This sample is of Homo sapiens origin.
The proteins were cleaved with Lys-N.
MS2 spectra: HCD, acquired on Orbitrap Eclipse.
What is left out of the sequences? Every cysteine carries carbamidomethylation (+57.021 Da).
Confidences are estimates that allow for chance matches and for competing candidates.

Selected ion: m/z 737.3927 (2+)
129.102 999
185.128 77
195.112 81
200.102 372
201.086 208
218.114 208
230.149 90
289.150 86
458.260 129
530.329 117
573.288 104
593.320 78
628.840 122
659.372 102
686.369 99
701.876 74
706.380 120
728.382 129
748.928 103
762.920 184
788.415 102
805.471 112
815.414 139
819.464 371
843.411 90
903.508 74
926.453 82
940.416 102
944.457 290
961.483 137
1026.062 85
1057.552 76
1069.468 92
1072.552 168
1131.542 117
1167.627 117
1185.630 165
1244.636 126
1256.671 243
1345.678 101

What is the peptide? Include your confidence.
KTIDDLEEKLAQA, probability 99%

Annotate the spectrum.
{"internal LA": 185.128, "y2-H2O+": 200.102, "y2-NH3+": 201.086, "y2+": 218.114, "b2+": 230.149, "y3+": 289.150, "b4+": 458.260, "y5+": 530.329, "b5+": 573.288, "b10++": 593.320, "b11++": 628.840, "y6+": 659.372, "b6+": 686.369, "precursor-H2O++": 728.382, "y7+": 788.415, "b7+": 815.414, "b8-H2O+": 926.453, "b8+": 944.457, "b9+": 1072.552, "y10+": 1131.542, "b10-H2O+": 1167.627, "b10+": 1185.630, "y11+": 1244.636, "b11+": 1256.671, "y12+": 1345.678}

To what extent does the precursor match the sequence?
The calculated m/z comes out at 737.3934, for an error of -0.9 ppm.

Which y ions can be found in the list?
y2, y3, y5, y6, y7, y10, y11 and y12.

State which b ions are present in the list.
b2, b4, b5, b6, b7, b8, b9, b10 and b11.

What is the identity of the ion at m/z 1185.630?
The peak at m/z 1185.630 is assigned to b10+, which represents the first 10 residues (KTIDDLEEKL), charge 1+.